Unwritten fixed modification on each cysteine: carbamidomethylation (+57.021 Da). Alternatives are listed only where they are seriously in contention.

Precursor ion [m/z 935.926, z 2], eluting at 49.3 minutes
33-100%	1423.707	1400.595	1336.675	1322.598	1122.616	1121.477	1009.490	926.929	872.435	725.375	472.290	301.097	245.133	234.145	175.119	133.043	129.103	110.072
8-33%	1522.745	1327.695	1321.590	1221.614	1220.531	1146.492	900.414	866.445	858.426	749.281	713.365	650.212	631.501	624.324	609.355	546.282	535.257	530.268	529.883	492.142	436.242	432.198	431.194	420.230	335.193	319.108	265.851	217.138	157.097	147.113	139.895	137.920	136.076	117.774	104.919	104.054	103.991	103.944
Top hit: ASCESDVLHFTSTTTSK
Est. probability: 0.99
Mods: only the fixed ones | Calculated monoisotopic mass: 1869.8415 Da | Bonds covered: 14 of 16 | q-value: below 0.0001 | From protein: Insulin-like growth factor 1 receptor (IGF1R, P08069) | Taxon: Homo sapiens
Marked peaks: 147.113 -> y1+, 234.145 -> y2+, 335.193 -> y3+, 436.242 -> y4+, 624.324 -> y6+, 725.375 -> y7+, 872.435 -> y8+, 1009.490 -> y9+, 1336.675 -> y12+, 1423.707 -> y13+, 900.414 -> y16++, 319.108 -> b3+, 650.212 -> b6+, 749.281 -> b7+, 1146.492 -> b10+, 129.103 -> y1-H2O+, 301.097 -> b3-H2O+, 926.929 -> p-H2O++, 492.142 -> int. CESD, 110.072 -> imm H, 133.043 -> imm C(cam)

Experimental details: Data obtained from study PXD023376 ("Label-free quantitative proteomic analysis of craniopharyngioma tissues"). The analysed material came from Homo sapiens. The sample: material: tumor tissue; clinical group: adamantinomatous craniopharyngioma. Proteins were proteolysed with trypsin. The instrument was Q Exactive Plus, and the fragmentation method was HCD.